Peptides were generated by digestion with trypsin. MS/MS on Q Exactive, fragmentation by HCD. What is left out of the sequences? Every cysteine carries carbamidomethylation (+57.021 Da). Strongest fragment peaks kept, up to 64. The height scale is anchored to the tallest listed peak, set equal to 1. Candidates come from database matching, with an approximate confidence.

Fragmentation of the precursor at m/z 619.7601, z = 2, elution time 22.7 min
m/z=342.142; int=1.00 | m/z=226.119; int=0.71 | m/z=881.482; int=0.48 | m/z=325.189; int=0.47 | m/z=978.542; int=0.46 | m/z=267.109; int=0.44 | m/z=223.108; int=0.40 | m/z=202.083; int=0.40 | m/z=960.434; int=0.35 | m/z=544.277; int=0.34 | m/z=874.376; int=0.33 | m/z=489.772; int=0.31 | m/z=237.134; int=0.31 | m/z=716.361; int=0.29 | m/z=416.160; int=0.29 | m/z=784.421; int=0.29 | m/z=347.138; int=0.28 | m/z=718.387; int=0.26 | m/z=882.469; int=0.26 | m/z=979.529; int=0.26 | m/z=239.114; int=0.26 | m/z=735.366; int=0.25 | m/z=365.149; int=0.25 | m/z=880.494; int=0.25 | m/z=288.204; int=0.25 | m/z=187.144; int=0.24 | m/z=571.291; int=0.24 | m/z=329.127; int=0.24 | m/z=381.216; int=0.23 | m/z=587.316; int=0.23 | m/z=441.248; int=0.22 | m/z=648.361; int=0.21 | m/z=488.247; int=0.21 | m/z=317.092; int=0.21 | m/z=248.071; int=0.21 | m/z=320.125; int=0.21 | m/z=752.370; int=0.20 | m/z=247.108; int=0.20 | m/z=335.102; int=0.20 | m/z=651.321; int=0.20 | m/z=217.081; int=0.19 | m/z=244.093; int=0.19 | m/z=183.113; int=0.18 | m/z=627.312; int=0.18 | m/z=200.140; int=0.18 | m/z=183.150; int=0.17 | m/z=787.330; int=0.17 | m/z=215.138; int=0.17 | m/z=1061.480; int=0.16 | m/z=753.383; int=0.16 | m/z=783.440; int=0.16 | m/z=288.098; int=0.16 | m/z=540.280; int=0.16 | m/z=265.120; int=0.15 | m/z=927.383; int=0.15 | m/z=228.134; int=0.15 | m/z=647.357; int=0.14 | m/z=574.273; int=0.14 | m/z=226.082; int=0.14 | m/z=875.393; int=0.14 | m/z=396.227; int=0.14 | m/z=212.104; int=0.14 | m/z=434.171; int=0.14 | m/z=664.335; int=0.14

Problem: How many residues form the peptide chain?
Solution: It has 11 residues.

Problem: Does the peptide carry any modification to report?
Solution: No modifications to list.

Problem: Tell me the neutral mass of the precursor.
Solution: 1237.506 Da, i.e. (m/z − 1.00728) × 2.

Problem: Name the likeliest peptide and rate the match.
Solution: NSYSCSVVHEG
Certainty: confident, 99%

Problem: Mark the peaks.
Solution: y3 342.142, y5 540.280, y6 627.312, y8 874.376, b2 202.083, b3 365.149, b3-H2O 347.138, b4-H2O 434.171